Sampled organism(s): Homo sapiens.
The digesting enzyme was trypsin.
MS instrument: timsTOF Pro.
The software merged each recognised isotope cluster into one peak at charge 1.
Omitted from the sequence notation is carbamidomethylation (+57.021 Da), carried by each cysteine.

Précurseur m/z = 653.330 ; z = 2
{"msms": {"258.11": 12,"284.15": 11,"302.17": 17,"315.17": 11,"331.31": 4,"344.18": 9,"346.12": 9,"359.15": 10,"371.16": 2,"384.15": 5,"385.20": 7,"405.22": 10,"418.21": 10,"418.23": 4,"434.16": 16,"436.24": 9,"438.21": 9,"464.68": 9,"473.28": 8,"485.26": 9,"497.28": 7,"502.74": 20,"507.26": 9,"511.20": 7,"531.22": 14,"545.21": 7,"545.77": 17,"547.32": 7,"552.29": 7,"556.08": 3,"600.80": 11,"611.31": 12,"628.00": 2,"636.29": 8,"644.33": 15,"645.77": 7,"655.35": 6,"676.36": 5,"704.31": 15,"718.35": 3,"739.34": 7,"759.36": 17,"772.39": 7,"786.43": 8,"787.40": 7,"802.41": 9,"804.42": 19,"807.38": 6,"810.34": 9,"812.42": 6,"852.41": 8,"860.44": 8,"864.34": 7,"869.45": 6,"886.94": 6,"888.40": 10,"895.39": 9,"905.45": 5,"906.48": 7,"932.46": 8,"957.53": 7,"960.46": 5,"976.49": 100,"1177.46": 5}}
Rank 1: SEIATQELTGEK
Confidence: fairly confident
Formula: C54H92N14O23 | Matched intensity: 33% | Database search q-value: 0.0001 | Species: Homo sapiens | Neutral mass: 1304.645 Da
Marked peaks: 302.17: a3, 315.17: y3-H2O, 547.32: y5, 600.80: y11-H2O^2, 644.33: precursor-H2O^2, 676.36: y6, 759.36: b7, 787.40: y7-NH3, 804.42: y7, 905.45: y8, 976.49: y9